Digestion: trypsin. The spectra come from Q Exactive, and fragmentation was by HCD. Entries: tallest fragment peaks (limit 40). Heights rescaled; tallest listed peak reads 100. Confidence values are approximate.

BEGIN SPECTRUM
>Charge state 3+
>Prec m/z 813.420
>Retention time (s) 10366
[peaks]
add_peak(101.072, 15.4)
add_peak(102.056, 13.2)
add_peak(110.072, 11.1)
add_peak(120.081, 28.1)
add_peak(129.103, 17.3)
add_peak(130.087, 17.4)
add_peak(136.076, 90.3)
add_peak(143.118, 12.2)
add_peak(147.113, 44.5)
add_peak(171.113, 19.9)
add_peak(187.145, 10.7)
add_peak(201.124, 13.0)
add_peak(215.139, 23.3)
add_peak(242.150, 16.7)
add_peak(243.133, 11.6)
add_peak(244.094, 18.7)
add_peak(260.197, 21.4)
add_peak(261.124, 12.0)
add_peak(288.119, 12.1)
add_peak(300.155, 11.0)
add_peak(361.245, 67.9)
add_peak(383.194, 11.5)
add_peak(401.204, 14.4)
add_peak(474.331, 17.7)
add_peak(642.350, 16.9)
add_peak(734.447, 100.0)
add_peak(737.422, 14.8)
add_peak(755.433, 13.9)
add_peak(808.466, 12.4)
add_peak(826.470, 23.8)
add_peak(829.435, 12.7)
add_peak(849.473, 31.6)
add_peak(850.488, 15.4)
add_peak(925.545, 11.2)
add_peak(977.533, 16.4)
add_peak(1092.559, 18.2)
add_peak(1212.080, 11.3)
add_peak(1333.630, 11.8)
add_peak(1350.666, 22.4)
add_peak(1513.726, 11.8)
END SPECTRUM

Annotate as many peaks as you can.
147.113 -> y(1) +K, 260.197 -> y(2) +L, 361.245 -> y(3) +T, 474.331 -> y(4) +I, 734.447 -> y(6) +PY, 849.473 -> y(7) +D, 977.533 -> y(8) +Q, 1092.559 -> y(9) +D, 1350.666 -> y(12) +GSN, 1513.726 -> y(13) +Y, 171.113 -> b(2) +LG, 300.155 -> b(3) +E, 401.204 -> b(4) +T, 642.350 -> b(7) +LAG, 755.433 -> b(8) +L, 826.470 -> b(9) +A, 925.545 -> b(10) +V, 129.103 -> y(1)-H2O, 130.087 -> y(1)-NH3, 1333.630 -> y(12)-NH3, 383.194 -> b(4)-H2O, 737.422 -> b(8)-H2O, 808.466 -> b(9)-H2O, 143.118 -> a(2), 187.145 -> int TL-CO, 215.139 -> int TL, 242.150 -> int LAG, 244.094 -> int DQ, 261.124 -> int PY, 288.119 -> int GET, 101.072 -> Q immonium, 102.056 -> E immonium, 136.076 -> Y immonium

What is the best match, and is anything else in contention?
1. LGETLAGLAVYGSNDQDPYITLK | 99%